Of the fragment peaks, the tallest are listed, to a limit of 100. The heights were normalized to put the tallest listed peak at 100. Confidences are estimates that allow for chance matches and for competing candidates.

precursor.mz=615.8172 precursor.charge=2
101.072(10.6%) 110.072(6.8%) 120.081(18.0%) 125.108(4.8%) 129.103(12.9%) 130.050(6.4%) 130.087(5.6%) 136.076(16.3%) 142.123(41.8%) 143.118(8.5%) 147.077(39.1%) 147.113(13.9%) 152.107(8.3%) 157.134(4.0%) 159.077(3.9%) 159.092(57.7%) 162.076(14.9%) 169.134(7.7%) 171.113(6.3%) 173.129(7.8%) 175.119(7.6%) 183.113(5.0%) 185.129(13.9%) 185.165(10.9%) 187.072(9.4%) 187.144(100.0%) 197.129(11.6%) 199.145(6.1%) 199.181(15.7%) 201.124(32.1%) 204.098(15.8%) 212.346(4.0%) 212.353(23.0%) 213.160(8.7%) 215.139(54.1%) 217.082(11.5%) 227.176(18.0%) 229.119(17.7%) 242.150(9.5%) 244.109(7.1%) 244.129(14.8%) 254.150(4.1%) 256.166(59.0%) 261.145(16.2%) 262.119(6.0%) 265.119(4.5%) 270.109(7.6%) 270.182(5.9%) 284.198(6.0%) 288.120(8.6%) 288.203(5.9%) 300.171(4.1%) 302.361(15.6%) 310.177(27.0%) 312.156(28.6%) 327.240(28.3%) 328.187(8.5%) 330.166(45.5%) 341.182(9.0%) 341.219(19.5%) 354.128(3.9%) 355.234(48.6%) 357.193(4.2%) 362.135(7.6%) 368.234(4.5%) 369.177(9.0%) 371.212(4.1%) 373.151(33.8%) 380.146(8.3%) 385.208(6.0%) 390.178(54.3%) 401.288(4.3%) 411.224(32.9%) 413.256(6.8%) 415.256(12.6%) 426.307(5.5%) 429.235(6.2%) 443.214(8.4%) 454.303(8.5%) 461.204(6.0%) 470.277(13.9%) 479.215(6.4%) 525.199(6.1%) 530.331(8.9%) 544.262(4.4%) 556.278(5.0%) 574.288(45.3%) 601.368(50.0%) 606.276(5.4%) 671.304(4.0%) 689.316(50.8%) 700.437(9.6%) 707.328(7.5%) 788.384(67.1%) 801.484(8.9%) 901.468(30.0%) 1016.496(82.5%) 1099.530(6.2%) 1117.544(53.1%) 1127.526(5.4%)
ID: ITDIVDYTYK
Reliability: 99%
Modified residues: none; Theoretical neutral mass: 1229.6180 Da; Error: +1.5 ppm; Share of listed intensity explained: 42%
Interpreted peaks: y1 = 147.113; y2 = 310.177; y3 = 411.224; y4 = 574.288; y5 = 689.316; y6 = 788.384; y7 = 901.468; y8 = 1016.496; y9 = 1117.544; b2 = 215.139; b3 = 330.166; y1-18 = 129.103; y1-17 = 130.087; y4-18 = 556.278; y5-18 = 671.304; y9-18 = 1099.530; b2-18 = 197.129; b3-18 = 312.156; a2 = 187.144; internal DIV = 328.187; internal DYT-18 = 362.135; internal DYT = 380.146; internal TDIV = 429.235; internal DIVD = 443.214; internal VDYT = 479.215; Imm-Y = 136.076

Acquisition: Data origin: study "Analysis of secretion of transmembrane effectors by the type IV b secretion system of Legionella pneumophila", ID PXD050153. Species: Legionella pneumophila. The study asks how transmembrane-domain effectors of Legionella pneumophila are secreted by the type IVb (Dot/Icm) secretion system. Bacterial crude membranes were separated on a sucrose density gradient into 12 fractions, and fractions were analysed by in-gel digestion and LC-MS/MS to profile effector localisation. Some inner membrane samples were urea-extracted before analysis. Protein cleavage by trypsin. Mass spectrometer: Q Exactive. Fragmentation method: HCD.